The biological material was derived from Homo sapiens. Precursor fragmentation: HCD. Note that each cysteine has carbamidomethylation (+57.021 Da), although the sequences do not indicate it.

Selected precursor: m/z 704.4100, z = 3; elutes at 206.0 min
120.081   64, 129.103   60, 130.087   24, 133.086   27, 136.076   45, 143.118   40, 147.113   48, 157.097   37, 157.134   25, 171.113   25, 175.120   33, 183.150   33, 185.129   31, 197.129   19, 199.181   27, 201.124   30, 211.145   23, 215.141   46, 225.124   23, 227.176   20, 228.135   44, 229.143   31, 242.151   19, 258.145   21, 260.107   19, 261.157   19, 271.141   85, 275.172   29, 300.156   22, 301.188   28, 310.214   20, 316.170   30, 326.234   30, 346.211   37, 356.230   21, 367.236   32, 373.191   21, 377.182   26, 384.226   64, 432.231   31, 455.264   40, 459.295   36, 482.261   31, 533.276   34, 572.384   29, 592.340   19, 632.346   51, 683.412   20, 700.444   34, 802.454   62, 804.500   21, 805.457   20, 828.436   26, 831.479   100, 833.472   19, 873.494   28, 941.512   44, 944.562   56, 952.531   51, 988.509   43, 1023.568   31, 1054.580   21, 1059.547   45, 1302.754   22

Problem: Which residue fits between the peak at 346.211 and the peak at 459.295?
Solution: The two peaks differ by 113.084; this matches leucine or isoleucine (L/I), residue mass 113.084.

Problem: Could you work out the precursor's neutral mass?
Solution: 2110.208 Da; that is (m/z − 1.00728) times 3.

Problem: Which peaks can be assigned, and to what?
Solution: 129.103 [y1-H2O], 130.087 [y1-NH3], 147.113 [y1], 201.124 [y2-NH3], 215.141 [a2], 225.124 [b2-H2O], 242.151 [int LAG], 258.145 [y3-NH3], 275.172 [y3], 300.156 [b3], 310.214 [int PIV], 346.211 [y4], 373.191 [int IMQ], 459.295 [y5], 482.261 [b5-H2O], 572.384 [y6], 592.340 [y12-H2O^2], 683.412 [y7-NH3], 700.444 [y7], 831.479 [y8], 944.562 [y9], 1054.580 [b11], 1302.754 [y13]

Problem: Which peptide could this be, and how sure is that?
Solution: ELGISPIVTSGLIMQLLAGAK - near certain, 99%

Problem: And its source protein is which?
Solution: Protein transport protein Sec61 subunit alpha isoform 2 (SEC61A2, Q9H9S3), residues 78 to 98 (shared; other genes: 1).

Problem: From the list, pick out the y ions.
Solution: y1, y3, y4, y5, y6, y7, y8, y9 and y13.

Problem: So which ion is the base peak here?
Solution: What appears at m/z 831.479 is y8, namely the last 8 residues (MQLLAGAK), charge 1+.

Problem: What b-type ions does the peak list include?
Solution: b3 and b11.